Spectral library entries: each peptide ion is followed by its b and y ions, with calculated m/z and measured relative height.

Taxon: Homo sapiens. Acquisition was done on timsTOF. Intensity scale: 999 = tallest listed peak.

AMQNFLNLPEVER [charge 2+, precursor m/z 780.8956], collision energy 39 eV
304.162 395 y2
331.143 372 b3
403.230 441 y3
445.186 459 b4
592.255 436 b5
629.325 999 y5
742.409 389 y6
819.382 302 b7
856.452 749 y7
932.466 302 b8
969.536 250 y8
1116.605 395 y9
1230.648 302 y10
1358.706 395 y11

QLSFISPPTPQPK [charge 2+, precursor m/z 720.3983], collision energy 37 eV
242.150 344 b2
244.166 288 y2
469.277 440 y4
476.250 599 b4
589.334 488 b5
764.430 791 y7
851.462 496 y8
964.546 999 y9
1111.615 543 y10
1198.647 232 y11

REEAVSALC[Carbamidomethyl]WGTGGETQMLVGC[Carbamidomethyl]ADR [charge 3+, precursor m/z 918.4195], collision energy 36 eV
289.621 52 y5++
361.183 529 y3
372.188 389 b7++
415.194 494 b3
428.730 511 b8++
486.231 151 b4
521.214 546 y4
525.247 488 y9++
578.235 999 y5
585.299 476 b5
601.785 320 b10++
630.296 918 b11++
668.803 285 y12++
672.331 163 b6
677.304 633 y6
680.819 337 b12++
709.330 453 b13++
743.368 343 b7
747.837 325 y14++
776.348 244 y15++
790.388 482 y7
852.886 395 b16++
856.452 256 b8
869.388 430 y16++
916.915 407 b17++
921.428 482 y8
949.403 529 y17++
982.435 81 b18++
1016.483 197 b9
1038.978 453 b19++
1049.487 168 y9
1088.512 645 b20++
1150.534 279 y10
1197.038 593 b22++
1202.562 546 b10
1259.584 192 b11
1279.577 267 y11
1360.631 378 b12
1393.620 279 y13
1603.717 122 b15

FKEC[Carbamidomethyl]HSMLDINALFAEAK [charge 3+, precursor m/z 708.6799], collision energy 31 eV
395.171 824 b6++
405.213 595 b3
418.230 531 y4
488.777 650 y9++
517.233 999 b8++
565.298 468 y5
574.747 729 b9++
602.832 547 y11++
678.382 595 y6
723.829 706 b12++
749.419 817 y7
780.371 547 b13++
853.905 769 b14++
863.462 777 y8
924.935 420 y16++
976.546 262 y9
1148.486 642 b9
1204.657 373 y11
1261.570 349 b10

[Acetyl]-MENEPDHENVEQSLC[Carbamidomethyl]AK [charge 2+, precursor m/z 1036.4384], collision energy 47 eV
378.181 863 y3
546.186 919 b4
578.297 999 y5
706.355 897 y6
895.325 613 b7
1024.368 976 b8
1138.411 659 b9
1177.552 431 y10
1314.611 227 y11

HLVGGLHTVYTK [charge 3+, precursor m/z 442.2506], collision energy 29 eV
248.160 655 y2
251.150 663 b2
350.219 495 b3
357.706 881 b7++
408.230 999 b8++
457.764 747 b9++
464.262 596 b5
537.801 789 y10++
577.346 781 b6
611.340 739 y5
975.526 546 y9
1074.594 403 y10

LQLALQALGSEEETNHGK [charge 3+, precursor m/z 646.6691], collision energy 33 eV
242.150 928 b2
341.193 683 y3
426.271 999 b4
515.725 754 y9++
556.284 642 y5
636.297 764 y12++
667.414 642 b6
685.326 795 y6
756.868 500 y14++
792.387 673 y15++
814.369 622 y7
848.929 775 y16++
867.936 989 b16++
912.958 866 y17++
943.412 347 y8
1030.444 245 y9
1087.465 530 y10
1200.549 550 y11
1271.586 591 y12